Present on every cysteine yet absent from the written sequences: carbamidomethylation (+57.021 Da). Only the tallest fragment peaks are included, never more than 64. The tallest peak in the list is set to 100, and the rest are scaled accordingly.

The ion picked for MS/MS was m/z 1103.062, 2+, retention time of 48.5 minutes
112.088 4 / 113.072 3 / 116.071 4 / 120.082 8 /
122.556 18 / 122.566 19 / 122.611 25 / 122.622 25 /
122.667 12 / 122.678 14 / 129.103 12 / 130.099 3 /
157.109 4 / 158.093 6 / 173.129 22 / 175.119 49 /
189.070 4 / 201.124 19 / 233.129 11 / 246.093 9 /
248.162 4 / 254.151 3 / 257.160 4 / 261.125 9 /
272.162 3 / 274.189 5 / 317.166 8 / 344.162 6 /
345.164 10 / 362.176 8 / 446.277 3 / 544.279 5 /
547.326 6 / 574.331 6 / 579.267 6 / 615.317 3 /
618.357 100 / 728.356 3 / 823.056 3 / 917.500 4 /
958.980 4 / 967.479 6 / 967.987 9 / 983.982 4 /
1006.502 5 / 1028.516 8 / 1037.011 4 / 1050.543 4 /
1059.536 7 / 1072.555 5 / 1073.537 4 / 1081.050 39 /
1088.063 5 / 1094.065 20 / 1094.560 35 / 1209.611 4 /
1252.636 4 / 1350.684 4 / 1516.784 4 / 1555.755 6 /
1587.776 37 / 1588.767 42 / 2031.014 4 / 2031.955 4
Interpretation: unassigned
Measured neutral mass: 2204.109 Da

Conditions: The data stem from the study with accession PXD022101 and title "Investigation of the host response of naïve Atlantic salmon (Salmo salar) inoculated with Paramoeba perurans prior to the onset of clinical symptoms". This one is from Salmo salar. Naive Atlantic salmon were challenged with the amoeba Paramoeba perurans, the cause of amoebic gill disease, and gill and serum were sampled from unchallenged controls and at 2, 3, 4, 7, 9, 11 and 14 days post-inoculation (four fish per timepoint). Label-free proteomics compared each timepoint with naive controls to characterise the early host immune response. This deposit holds serum runs only. The sample: material: blood serum. Proteolytic enzyme: trypsin. Instrument: Q Exactive, HCD.